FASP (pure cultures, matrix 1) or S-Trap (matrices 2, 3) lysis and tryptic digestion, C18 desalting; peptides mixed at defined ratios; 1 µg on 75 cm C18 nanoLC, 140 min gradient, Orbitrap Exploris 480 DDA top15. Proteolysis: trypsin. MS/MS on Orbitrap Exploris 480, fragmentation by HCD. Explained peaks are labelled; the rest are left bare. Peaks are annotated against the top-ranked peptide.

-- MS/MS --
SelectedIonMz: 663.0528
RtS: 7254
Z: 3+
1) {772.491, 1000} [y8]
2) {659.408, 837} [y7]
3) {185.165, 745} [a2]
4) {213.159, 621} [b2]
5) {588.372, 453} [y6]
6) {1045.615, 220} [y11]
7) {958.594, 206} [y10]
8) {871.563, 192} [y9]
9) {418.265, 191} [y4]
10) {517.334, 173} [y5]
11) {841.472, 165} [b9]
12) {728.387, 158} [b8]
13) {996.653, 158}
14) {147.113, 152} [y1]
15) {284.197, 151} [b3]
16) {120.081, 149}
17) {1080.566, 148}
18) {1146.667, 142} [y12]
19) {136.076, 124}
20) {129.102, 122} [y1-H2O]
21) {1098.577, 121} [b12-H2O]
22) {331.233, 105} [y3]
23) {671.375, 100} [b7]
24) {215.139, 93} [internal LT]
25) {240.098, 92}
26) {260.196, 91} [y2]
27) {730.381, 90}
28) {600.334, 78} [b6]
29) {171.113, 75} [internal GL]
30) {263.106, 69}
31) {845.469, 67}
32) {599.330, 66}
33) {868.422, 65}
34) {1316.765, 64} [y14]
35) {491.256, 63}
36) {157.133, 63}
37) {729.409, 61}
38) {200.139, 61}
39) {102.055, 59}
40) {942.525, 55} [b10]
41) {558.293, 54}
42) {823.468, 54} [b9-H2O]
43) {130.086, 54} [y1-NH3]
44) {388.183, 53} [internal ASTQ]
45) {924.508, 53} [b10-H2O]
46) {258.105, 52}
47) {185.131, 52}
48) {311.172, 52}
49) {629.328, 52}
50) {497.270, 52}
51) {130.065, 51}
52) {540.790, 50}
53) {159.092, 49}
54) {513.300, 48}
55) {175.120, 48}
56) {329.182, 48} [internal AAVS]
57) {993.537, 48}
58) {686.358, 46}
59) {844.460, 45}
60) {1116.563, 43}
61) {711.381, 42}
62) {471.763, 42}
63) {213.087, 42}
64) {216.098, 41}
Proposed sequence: VIASTQAGLTSSVLAAVSALK (confidence 99%)
Mods: none; Precursor error: +0.2 ppm; Matched intensity: 75%; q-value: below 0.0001; Order not shown by the fragments: V1-I2, S4-Q6